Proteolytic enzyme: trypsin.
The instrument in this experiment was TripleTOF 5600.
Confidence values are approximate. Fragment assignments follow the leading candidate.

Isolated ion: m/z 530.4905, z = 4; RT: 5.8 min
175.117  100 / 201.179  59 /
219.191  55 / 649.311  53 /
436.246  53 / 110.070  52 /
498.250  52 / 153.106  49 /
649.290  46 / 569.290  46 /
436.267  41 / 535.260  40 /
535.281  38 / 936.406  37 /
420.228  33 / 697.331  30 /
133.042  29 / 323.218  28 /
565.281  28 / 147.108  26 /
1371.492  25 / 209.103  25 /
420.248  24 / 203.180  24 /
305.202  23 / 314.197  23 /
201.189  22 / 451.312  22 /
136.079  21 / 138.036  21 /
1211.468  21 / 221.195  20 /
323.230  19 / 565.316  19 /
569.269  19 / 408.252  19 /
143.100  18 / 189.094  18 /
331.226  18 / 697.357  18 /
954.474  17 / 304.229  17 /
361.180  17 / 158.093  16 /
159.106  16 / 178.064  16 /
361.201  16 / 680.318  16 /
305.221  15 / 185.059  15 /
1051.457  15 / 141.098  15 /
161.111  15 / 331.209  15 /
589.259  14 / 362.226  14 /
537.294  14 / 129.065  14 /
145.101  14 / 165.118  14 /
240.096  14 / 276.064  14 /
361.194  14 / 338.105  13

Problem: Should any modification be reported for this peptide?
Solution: Yes, the peptide carries an iTRAQ 8-plex tag on the N-terminus.

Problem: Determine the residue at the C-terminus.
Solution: Arginine [R].

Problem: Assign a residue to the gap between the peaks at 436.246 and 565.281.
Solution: The gap equals 129.035 and corresponds to glutamate (E), which has a residue mass of 129.043.

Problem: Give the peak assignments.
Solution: 110.07 is imm. H, 158.09 is y1-NH3, 175.12 is y1, 361.18 is y3, 408.25 is a1, 436.25 is b1, 498.25 is y4, 535.26 is y10++, 537.29 is a2, 565.28 is b2, 569.27 is y5, 680.32 is y6-NH3, 697.33 is y6, 954.47 is y9

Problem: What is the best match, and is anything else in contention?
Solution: [iTRAQ8plex]-MEQDGNADGSLQAHADR
Certainty: 0.99

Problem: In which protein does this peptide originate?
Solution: Uncharacterized protein (Ahy_A06g030366, A0A445CW74), residues 637 to 653 (shared; other genes: 1).

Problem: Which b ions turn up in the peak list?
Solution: b1 and b2.

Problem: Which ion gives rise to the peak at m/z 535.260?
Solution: The peak at m/z 535.260 is the ion y10++, which here means the last 10 residues (DGSLQAHADR), charge 2+.

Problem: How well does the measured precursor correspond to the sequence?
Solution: Using the theoretical m/z of 530.4999, one obtains an error of -17.6 ppm.